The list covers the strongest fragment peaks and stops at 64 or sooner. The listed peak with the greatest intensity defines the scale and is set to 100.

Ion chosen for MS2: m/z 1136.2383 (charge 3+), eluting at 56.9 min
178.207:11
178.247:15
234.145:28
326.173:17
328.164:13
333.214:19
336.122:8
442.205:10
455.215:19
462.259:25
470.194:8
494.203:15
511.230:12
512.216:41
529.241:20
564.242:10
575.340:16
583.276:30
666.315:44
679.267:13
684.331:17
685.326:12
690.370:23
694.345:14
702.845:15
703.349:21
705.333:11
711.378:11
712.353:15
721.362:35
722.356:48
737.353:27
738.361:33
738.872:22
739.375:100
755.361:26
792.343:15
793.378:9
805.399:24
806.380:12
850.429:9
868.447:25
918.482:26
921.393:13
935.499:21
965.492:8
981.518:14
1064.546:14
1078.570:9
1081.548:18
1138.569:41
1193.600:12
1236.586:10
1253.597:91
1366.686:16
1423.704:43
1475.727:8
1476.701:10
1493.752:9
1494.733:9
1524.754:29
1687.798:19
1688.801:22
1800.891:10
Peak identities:
234.145,y_2+ +SK
333.214,y_3+ +V
462.259,y_4+ +E
575.340,y_5+ +I
690.370,y_6+ +D
805.399,y_7+ +D
918.482,y_8+ +L
1081.548,y_9+ +Y
1138.569,y_10+ +G
1253.597,y_11+ +N(+0.98)
1366.686,y_12+ +I
1423.704,y_13+ +G
712.353,y_13++
1524.754,y_14+ +T
1687.798,y_15+ +Y
1800.891,y_16+ +I
328.164,b_3+ +QAQ
442.205,b_4+ +N
529.241,b_5+ +S
739.375,b_7+ +PI
935.499,b_9+ +PV
1064.546,b_10+ +E
1193.600,b_11+ +E
1493.752,b_14+ +QTA
1236.586,y_11-NH3+
703.349,y_13-H2O++
511.230,b_5-H2O+
512.216,b_5-NH3+
721.362,b_7-H2O+
722.356,b_7-NH3+
1475.727,b_14-H2O+
1476.701,b_14-NH3+
711.378,a_7+
326.173,int. PVE
336.122,int. N(+0.98)GY
455.215,int. PVEE
583.276,int. PVEEQ
1688.801,y_15+ iso1
First choice: QAQNSPIPVEEQTAIIYTGIN(+0.98)GYLDDIEVSK 99%
Mods: deamidation on N21 | Mass error: +3.0 ppm | Share of listed intensity explained: 69% | Bonds covered: 23 of 30 | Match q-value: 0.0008 | Neutral mass: 3405.693 Da

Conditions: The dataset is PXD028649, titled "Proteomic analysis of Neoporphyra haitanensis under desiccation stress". Sample origin: Pyropia haitanensis. Conditions of this sample: material: thalli; treatment: desiccation to 5% relative water content. Protein digestion was performed with trypsin. The fragmentation method was HCD, and the measurements were made on Orbitrap Fusion Lumos.